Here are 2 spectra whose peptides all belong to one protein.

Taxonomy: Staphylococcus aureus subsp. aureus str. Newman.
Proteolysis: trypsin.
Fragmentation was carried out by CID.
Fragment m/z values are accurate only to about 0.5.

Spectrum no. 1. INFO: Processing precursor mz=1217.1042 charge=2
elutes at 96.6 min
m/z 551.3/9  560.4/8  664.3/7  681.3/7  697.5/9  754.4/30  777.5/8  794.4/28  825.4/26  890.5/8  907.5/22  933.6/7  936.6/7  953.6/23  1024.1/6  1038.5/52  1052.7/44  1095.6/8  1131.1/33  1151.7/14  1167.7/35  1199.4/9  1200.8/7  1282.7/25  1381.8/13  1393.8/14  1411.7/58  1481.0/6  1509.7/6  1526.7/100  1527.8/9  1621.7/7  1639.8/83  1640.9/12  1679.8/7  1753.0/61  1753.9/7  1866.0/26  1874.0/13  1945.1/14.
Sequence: GDANPILLIDEDDVQAGHAASVGR, 99%
Explained peaks: b(6)-NH3 551.3 | y(6) 560.4 | b(7)-NH3 664.3 | b(7) 681.3 | y(7) 697.5 | y(8) 754.4 | b(8)-NH3 777.5 | b(8) 794.4 | y(9) 825.4 | b(9)-NH3 890.5 | b(9) 907.5 | y(18)++ 933.6 | y(10)-NH3 936.6 | y(10) 953.6 | y(20)++ 1038.5 | y(11) 1052.7 | y(21)++ 1095.6 | y(22)++ 1131.1 | b(11) 1151.7 | y(12) 1167.7 | y(13) 1282.7 | b(13) 1381.8 | y(14)-H2O 1393.8 | y(14) 1411.7 | y(15)-NH3 1509.7 | y(15) 1526.7 | y(15) M+1 1527.8 | y(16)-H2O 1621.7 | y(16) 1639.8 | y(16) M+1 1640.9 | b(16) 1679.8 | y(17) 1753.0 | y(17) M+1 1753.9 | y(18) 1866.0 | b(18) 1874.0 | b(19) 1945.1

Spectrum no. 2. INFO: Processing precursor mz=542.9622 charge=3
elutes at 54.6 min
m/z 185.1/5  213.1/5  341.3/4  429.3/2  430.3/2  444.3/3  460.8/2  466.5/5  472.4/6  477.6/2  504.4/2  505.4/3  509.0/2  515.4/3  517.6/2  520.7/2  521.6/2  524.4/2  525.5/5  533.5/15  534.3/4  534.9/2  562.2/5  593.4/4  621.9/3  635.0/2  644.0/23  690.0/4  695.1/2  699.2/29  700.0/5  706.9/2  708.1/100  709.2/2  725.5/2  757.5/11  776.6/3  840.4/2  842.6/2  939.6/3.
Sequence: IVQYGKETDGYILK, 99%
Explained peaks: a(2) 185.1 | b(2) 213.1 | b(3) 341.3 | y(12)+++ 472.4 | b(4) 504.4 | y(9)++ or a(5) 533.5 | y(5) 593.4 | y(11)++ 644.0 | y(12)-H2O++ or y(12)-NH3++ 699.2 | y(12)++ 708.1 | y(13)++ 757.5

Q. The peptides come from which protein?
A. FeS assembly protein SufD (sufD, A0A0H3KFA1).

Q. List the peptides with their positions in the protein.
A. IVQYGKETDGYILK (303-316), GDANPILLIDEDDVQAGHAASVGR (358-381).

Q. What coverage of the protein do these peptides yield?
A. Residues covered: 38; residues in the protein: 435; coverage: 9%.